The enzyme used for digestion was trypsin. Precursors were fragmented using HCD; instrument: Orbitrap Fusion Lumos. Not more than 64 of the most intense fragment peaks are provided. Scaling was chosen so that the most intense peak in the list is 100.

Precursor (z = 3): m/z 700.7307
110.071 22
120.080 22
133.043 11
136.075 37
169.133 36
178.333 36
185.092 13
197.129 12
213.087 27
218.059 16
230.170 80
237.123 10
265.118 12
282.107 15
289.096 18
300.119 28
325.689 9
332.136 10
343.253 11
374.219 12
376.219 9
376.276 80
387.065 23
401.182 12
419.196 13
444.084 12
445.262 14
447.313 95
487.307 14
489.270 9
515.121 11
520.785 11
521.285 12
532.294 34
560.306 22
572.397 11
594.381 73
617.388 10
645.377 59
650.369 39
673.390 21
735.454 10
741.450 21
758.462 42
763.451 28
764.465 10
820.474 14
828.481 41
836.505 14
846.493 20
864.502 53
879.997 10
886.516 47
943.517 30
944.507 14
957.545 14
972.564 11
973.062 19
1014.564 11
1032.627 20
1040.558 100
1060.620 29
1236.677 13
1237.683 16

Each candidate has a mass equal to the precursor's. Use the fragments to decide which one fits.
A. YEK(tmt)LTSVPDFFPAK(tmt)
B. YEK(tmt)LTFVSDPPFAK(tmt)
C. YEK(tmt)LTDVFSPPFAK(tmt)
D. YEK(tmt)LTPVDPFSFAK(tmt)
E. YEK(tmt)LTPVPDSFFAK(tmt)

Candidate E, YEK(tmt)LTPVPDSFFAK(tmt). In terms of matched b and y ions, the counts are 7 for A, 8 for B, 8 for C, 12 for D and 14 for E.

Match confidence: 99%
Assignments: 120.080 is imm F | 136.075 is imm Y | 169.133 is int PV-CO | 185.092 is int PD-CO | 197.129 is int PV | 213.087 is int PD | 230.170 is whole tag | 265.118 is a2 | 282.107 is int PDS-H2O | 300.119 is int PDS | 325.689 is b3++ | 376.276 is y1 | 447.313 is y2 | 487.307 is int EK(tmt) | 520.785 is y7++ | 521.285 is y7++ isotope | 572.397 is int K(tmt)LT | 594.381 is y3 | 650.369 is b3 | 741.450 is y4 | 763.451 is b4 | 828.481 is y5 | 836.505 is a5 | 846.493 is b5-H2O | 864.502 is b5 | 943.517 is y6 | 1032.627 is a7 | 1040.558 is y7 | 1060.620 is b7 | 1236.677 is y9 | 1237.683 is y9 isotope